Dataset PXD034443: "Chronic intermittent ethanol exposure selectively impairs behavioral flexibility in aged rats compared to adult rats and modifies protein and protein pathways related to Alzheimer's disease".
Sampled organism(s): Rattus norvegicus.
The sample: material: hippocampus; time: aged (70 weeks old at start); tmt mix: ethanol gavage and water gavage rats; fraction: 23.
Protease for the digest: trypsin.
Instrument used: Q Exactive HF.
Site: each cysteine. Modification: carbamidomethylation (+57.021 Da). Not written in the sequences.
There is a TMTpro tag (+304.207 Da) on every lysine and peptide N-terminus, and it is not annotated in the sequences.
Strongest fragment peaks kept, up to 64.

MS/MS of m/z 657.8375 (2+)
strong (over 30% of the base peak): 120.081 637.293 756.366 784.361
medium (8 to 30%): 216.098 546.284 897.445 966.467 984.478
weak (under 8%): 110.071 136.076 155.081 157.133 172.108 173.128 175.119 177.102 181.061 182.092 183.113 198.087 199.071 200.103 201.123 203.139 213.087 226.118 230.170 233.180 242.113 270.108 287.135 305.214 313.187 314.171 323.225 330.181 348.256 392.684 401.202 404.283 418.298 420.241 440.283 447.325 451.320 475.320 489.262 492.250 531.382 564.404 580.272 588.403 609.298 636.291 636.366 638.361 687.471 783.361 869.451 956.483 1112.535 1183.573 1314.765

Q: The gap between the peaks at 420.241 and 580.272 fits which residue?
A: Difference 160.031, in line with cysteine (C) with carbamidomethylation (residue mass 160.031).

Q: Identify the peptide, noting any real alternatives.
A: DCGFLSQAL
How sure: very strong

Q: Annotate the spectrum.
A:
imm(F): 120.081
int. QA-CO: 172.108
int. LS-CO: 173.128
int. LS-H2O: 183.113
int. SQ-H2O: 198.087
int. QA: 200.103
int. LS: 201.123
y2: 203.139
int. SQ: 216.098
int. SQA: 287.135
tag ion: 305.214
y3-H2O: 313.187
y3-NH3: 314.171
y4-NH3: 401.202
b1: 420.241
b2: 580.272
a3: 609.298
b3: 637.293
a4: 756.366
b4: 784.361
a5: 869.451
b5: 897.445
a6: 956.483
b6-H2O: 966.467
b6: 984.478
b7: 1112.535
b8: 1183.573

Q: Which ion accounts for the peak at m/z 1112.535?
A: The peak at m/z 1112.535 comes from b7, that is, the first 7 residues (DCGFLSQ), charge 1+.